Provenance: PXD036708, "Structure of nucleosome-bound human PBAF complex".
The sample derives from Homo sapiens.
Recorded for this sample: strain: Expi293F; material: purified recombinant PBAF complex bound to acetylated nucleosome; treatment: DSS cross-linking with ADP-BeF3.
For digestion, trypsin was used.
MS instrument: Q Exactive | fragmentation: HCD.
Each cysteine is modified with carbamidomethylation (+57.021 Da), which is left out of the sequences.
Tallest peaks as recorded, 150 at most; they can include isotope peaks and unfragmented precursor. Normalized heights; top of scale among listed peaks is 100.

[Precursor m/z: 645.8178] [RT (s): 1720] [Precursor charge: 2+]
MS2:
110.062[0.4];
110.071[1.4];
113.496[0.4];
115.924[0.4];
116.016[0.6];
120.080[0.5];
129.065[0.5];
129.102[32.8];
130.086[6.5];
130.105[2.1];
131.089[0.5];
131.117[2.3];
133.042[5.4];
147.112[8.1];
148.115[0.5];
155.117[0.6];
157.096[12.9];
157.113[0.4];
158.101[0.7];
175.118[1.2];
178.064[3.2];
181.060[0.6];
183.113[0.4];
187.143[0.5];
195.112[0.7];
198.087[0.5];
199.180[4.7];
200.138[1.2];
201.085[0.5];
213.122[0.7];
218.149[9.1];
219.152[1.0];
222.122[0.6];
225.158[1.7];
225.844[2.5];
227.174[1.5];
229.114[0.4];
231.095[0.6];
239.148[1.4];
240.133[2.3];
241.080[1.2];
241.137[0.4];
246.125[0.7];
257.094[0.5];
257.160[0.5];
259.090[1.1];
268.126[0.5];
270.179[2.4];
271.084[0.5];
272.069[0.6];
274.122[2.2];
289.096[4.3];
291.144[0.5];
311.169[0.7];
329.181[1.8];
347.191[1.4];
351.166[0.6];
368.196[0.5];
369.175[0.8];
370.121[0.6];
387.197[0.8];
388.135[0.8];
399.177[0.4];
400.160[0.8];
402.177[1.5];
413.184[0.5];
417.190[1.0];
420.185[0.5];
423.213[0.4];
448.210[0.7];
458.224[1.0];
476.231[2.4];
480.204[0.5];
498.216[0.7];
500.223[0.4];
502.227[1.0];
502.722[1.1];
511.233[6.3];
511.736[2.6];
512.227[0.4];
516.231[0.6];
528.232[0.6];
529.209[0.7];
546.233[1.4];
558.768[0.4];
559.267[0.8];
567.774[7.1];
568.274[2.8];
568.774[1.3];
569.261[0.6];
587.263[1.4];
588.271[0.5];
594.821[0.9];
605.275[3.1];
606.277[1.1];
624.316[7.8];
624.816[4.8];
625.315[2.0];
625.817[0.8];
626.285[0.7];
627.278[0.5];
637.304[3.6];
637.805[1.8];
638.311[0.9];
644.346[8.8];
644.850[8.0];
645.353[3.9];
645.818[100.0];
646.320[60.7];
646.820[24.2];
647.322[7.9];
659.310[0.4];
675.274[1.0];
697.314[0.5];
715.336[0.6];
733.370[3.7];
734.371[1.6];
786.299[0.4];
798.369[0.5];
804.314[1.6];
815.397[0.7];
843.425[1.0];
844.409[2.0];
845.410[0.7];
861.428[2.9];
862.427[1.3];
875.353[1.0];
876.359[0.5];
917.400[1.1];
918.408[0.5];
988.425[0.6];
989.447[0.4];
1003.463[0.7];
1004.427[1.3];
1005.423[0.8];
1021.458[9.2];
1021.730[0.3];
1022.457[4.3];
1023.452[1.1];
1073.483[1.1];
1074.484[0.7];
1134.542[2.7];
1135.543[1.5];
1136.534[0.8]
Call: (+43.01)-IICQKEEEAK [90%]
Modifications: carbamylation on the N-terminus | Theoretical neutral mass: 1289.6286 Da | Matched intensity: 79% | Precursor neutral mass: 1289.621 Da
Peak annotations:
ion	m/z
a(1)	129.102
y(1)-NH3	130.086
a(1) 13C	130.105
y(1)-NH3 13C	131.089
immonium C(cam)	133.042
y(1)	147.112
y(1) 13C	148.115
b(1)	157.096
b(1) 13C	158.101
y(2)-H2O	200.138
internal EA	201.085
y(2)	218.149
y(2) 13C	219.152
internal EE-CO	231.095
internal EE-H2O	241.080
internal IC-CO	246.125
internal QK	257.160
internal EE	259.090
b(2)	270.179
internal IC	274.122
internal CQ	289.096
y(3)-H2O	329.181
y(3)	347.191
internal EEE-H2O	370.121
internal EEE	388.135
internal ICQ	402.177
internal CQK	417.190
y(4)-H2O	458.224
y(4)	476.231
y(8)-H2O++	502.227
y(8)-NH3++	502.722
y(8)++	511.233
y(8)++ 13C	511.736
internal KEEE	516.231
internal CQKE	546.233
y(9)-H2O++	558.768
y(9)-NH3++	559.267
y(9)++	567.774
y(9)++ 13C	568.274
y(9)++ 13C2	568.774
y(5)-H2O	587.263
y(5)-H2O 13C	588.271
y(5)	605.275
y(5) 13C	606.277
parent-NH3++	637.304
parent-NH3++ 13C	637.805
parent-NH3++ 13C2	638.311
parent++	645.818
parent++ 13C	646.320
parent++ 13C2	646.820
parent++ 13C3	647.322
y(6)	733.370
y(6) 13C	734.371
b(6)	815.397
y(7)	861.428
y(7) 13C	862.427
y(8)-NH3	1004.427
y(8)-NH3 13C	1005.423
y(8)	1021.458
y(8) 13C	1022.457
y(8) 13C2	1023.452
b(8)	1073.483
b(8) 13C	1074.484
y(9)	1134.542
y(9) 13C	1135.543